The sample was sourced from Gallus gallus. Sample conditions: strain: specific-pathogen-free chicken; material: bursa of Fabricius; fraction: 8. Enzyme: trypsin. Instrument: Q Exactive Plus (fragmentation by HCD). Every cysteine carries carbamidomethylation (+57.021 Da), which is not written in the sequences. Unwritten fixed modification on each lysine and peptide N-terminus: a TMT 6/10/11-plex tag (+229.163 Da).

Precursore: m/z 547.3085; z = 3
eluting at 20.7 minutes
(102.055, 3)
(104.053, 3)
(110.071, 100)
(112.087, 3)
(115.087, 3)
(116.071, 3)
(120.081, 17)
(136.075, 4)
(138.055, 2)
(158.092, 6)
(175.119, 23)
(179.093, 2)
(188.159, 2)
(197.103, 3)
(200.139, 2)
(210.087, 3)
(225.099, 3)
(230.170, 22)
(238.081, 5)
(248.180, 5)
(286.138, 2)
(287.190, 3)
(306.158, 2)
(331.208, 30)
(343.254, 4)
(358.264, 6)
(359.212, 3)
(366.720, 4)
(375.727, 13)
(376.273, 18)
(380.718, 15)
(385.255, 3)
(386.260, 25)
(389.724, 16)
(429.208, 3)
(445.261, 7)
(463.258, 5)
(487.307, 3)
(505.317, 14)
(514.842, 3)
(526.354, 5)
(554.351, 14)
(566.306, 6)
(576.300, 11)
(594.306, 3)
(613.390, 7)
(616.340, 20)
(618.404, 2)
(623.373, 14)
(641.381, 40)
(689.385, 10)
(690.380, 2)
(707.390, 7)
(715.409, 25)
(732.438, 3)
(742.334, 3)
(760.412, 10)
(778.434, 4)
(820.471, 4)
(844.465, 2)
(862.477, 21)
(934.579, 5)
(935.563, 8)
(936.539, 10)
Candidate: GVPASHFVGIDGVR (prob. 99%)
Calculated monoisotopic mass: 1638.9045 Da
Mass error: -0.5 ppm
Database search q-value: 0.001
Precursor neutral mass: 1638.904 Da
Order not shown by the fragments: P3-A4, G9-D11, G12-V13
Peak assignments: immonium H 110.071, b5 641.381, y3 331.208, b2 386.260, y7 715.409, y1 175.119, intact tag 230.170, y8 862.477, y6 616.340, immonium F 120.081, b6^2 389.724, b6-H2O^2 380.718, b5-H2O 623.373, b4 554.351, a5 613.390, y1-NH3 158.092, a2 358.264, b7^2 463.258, a4 526.354, b6 778.434, b1 287.190, SH-CO internal 197.103, y4-NH3 429.208, SH internal 225.099, immonium R-NH3 112.087, GID internal 286.138, y8-H2O 844.465